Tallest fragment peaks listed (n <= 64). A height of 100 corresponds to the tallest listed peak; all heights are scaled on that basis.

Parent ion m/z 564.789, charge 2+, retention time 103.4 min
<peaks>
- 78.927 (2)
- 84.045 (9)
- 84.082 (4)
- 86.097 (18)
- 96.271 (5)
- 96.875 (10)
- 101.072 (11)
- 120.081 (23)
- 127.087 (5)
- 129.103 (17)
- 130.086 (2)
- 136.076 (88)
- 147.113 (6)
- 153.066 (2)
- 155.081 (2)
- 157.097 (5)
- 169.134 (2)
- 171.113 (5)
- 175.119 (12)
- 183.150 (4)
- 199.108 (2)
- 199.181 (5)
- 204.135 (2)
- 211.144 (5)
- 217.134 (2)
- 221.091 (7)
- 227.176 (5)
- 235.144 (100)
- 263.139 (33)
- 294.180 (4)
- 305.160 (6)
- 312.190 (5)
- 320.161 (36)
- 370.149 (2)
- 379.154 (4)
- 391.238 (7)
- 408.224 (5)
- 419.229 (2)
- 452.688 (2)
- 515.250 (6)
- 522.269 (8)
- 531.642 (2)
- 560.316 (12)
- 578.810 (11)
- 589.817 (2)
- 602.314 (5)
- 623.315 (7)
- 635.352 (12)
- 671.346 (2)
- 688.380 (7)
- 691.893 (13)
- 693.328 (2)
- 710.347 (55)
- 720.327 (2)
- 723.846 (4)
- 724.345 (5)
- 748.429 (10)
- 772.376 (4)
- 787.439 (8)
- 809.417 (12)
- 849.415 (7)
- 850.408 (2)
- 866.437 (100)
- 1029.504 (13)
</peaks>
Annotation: 147.113 [y1 +K], 294.180 [y2 +F], 408.224 [y3 +N], 522.269 [y4 +N], 623.315 [y5 +T], 710.347 [y6 +S], 809.417 [y7 +V], 866.437 [y8 +G], 1029.504 [y9 +Y], 515.250 [y9 2+], 263.139 [b2 +VY], 320.161 [b3 +G], 419.229 [b4 +V], 129.103 [y1-H2O], 130.086 [y1-NH3], 849.415 [y8-NH3], 235.144 [a2], 157.097 [internal-GV], 221.091 [internal-YG], 84.082 [K-NH3 immonium], 120.081 [F immonium], 136.076 [Y immonium]
Suggested sequence: VYGVSTNNFK
Match probability: 0.99
Molecular formula: C51H77N13O16
Monoisotopic mass: 1127.5611 Da
Explained intensity: 70%
Bonds covered: 9 of 9
Measured neutral mass: 1127.563 Da
Stretches of unproven order: none

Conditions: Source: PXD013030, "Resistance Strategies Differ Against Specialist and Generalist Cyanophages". The proteins underwent trypsin digestion. Instrument used: Q Exactive. Fragmentation used: HCD.